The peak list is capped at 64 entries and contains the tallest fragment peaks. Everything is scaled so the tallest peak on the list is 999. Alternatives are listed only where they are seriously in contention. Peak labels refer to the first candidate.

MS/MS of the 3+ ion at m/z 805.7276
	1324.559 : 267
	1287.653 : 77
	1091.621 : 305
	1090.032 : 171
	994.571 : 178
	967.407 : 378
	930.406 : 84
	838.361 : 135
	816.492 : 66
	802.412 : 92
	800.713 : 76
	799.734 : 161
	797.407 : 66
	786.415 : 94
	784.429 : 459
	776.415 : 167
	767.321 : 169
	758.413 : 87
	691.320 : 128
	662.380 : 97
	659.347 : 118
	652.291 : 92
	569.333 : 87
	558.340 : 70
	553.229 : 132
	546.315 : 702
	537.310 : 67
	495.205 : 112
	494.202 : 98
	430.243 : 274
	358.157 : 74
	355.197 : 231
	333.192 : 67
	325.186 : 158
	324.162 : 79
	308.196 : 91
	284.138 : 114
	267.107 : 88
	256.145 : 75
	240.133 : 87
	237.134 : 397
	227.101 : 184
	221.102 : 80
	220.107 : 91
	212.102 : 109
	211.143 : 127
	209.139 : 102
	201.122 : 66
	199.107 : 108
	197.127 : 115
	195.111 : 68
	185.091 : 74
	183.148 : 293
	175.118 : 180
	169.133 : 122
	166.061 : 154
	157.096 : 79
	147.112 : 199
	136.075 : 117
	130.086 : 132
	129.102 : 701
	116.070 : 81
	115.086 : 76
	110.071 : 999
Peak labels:
147.112 → y1
333.192 → y2
430.243 → y3
558.340 → y4
784.429 → y6
994.571 → y8
1091.621 → y9
546.315 → y9²⁺
1090.032 → y19²⁺
237.134 → b2
324.162 → b3
553.229 → b5
767.321 → b7
838.361 → b8
967.407 → b9
1324.559 → b12
129.102 → y1-H2O
130.086 → y1-NH3
537.310 → y9-H2O²⁺
659.347 → y11-H2O²⁺
209.139 → a2
799.734 → parent-H2O³⁺
183.148 → internal PI-CO
195.111 → internal PP
199.107 → internal PE-CO
211.143 → internal PI
227.101 → internal PE
256.145 → internal PW-CO
284.138 → internal PW
308.196 → internal PPI
355.197 → internal PEK
358.157 → internal IED
662.380 → internal PPIPEK
110.071 → H immonium
Possible identities:
  VHSNDVDAEIEDPPIPEKPWK: 99%
Formula: C108H163N27O36; Calculated monoisotopic mass: 2414.1754 Da; Error: -6.0 ppm; Bonds covered: 13 of 20; Observed mass: 2414.161 Da; Order not shown by the fragments: V1-H2, N4-D5, V6-D7, I10-D12, P14-I15, P16-E17

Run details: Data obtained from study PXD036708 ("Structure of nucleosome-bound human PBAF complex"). The sample analysed here came from Homo sapiens. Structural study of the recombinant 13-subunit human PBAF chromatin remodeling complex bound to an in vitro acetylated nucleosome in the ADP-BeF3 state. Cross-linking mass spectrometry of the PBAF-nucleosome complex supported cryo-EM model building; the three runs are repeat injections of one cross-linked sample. Sample conditions: strain: Expi293F; material: purified recombinant PBAF complex bound to acetylated nucleosome; treatment: DSS cross-linking with ADP-BeF3. Proteolytic enzyme: trypsin. Instrument: Q Exactive; fragmentation: HCD.